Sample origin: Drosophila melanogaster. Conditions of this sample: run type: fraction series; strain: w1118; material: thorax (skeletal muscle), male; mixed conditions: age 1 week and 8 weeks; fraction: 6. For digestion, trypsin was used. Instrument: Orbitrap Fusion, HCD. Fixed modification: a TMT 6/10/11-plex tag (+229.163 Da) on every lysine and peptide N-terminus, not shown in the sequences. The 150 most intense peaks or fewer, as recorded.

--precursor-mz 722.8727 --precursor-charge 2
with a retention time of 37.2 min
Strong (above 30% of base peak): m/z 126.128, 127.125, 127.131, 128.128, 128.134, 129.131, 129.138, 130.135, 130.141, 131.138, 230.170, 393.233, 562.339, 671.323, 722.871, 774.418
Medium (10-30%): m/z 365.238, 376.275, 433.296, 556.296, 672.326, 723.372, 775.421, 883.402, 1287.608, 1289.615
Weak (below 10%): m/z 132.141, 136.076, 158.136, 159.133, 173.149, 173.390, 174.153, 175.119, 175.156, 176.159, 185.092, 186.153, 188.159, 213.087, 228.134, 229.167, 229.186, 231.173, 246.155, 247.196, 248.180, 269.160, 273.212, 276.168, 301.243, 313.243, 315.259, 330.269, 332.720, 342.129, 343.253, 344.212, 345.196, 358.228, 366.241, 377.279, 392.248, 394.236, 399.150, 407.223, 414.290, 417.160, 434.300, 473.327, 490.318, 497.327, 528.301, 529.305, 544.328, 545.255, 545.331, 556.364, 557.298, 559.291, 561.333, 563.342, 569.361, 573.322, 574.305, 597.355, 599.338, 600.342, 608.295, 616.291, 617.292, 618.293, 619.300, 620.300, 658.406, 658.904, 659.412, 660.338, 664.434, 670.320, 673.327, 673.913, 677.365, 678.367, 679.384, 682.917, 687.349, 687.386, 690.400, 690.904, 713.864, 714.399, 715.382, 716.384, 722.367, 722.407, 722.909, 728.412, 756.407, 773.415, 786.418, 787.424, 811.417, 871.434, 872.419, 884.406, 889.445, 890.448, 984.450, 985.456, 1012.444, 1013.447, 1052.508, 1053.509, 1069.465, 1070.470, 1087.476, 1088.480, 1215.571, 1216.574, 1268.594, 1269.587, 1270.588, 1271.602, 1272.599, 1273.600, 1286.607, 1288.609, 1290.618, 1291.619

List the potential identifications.
YYDPDEGK
Chance of being right: 0.99
Competing matches: -

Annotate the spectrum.
* 126.128 = tag reporter
* 127.125 = tag reporter
* 127.131 = tag reporter
* 128.128 = tag reporter
* 128.134 = tag reporter
* 129.131 = tag reporter
* 129.138 = tag reporter
* 130.135 = tag reporter
* 130.141 = tag reporter
* 131.138 = tag reporter
* 132.141 = tag reporter isotope
* 136.076 = Imm-Y
* 185.092 = int. DP-CO
* 213.087 = int. DP
* 230.170 = tag ion
* 231.173 = tag ion isotope
* 342.129 = int. PDE
* 365.238 = a(1)+
* 366.241 = a(1)+ isotope
* 376.275 = y(1)+
* 377.279 = y(1)+ isotope
* 393.233 = b(1)+
* 394.236 = b(1)+ isotope
* 399.150 = int. PDEG
* 433.296 = y(2)+
* 434.300 = y(2)+ isotope
* 528.301 = a(2)+
* 529.305 = a(2)+ isotope
* 544.328 = y(3)-H2O+
* 545.331 = y(3)-H2O+ isotope
* 556.296 = b(2)+
* 557.298 = b(2)+ isotope
* 562.339 = y(3)+
* 563.342 = y(3)+ isotope
* 660.338 = y(4)-NH3+
* 671.323 = b(3)+
* 672.326 = b(3)+ isotope
* 673.327 = b(3)+ 2nd isotope
* 677.365 = y(4)+
* 678.367 = y(4)+ isotope
* 713.864 = prec-H2O++
* 722.871 = prec++
* 723.372 = prec++ isotope
* 756.407 = y(5)-H2O+
* 774.418 = y(5)+
* 775.421 = y(5)+ isotope
* 871.434 = y(6)-H2O+
* 872.419 = y(6)-NH3+
* 883.402 = b(5)+
* 884.406 = b(5)+ isotope
* 889.445 = y(6)+
* 890.448 = y(6)+ isotope
* 984.450 = a(6)+
* 985.456 = a(6)+ isotope
* 1012.444 = b(6)+
* 1013.447 = b(6)+ isotope
* 1052.508 = y(7)+
* 1053.509 = y(7)+ isotope
* 1069.465 = b(7)+
* 1070.470 = b(7)+ isotope
Probable second peptide in the scan: DVDGVAPNAK (2+), giving b(3)+ 559.291, y(4)+ 658.406, b(5)+ 715.382, b(6)+ 786.418